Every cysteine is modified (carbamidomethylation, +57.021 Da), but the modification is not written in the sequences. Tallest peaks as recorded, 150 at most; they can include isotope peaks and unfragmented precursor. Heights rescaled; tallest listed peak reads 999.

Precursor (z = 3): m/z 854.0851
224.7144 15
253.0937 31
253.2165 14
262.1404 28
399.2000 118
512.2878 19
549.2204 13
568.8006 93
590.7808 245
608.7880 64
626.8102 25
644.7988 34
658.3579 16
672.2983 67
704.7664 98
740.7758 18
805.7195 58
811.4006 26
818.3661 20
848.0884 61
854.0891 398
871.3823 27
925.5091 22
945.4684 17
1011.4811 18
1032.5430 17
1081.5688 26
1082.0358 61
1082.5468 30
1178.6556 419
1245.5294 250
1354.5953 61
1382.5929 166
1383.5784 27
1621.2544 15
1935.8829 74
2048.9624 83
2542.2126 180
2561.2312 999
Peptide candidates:
1. ERAAEDAGATSADHPGVVSNILHDK (confidence 0.90)
Elemental formula: C106H170N34O40
Monoisotopic mass: 2559.2314 Da
Mass error: +0.8 ppm
Bonds covered: 9 of 24
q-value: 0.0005
Source protein: nitric oxide dioxygenase (BJF96_g9975, A0A2J8EPV9)
Protein positions: 261-285
Peak labels: [(1178.6556, "y11"), (854.0891, "precursor^3"), (1245.5294, "b13"), (1382.5929, "b14"), (399.2000, "y3"), (2048.9624, "b21"), (1935.8829, "b20"), (672.2983, "b6"), (1354.5953, "a14"), (848.0884, "precursor-H2O^3"), (262.1404, "y2"), (871.3823, "b9"), (925.5091, "y8"), (818.3661, "b17^2"), (512.2878, "y4"), (658.3579, "y12^2")]

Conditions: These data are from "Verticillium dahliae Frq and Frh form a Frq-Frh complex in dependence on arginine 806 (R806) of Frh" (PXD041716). In terms of species, the sample is from Verticillium dahliae JR2. Recorded for this sample: strain: JR2; material: mycelium; medium: simulated xylem medium; time: 2 days; extract: GFP pull-down eluate. Digestion was done with trypsin. Acquisition was done on Q Exactive HF. The software merged each recognised isotope cluster into one peak at charge 1.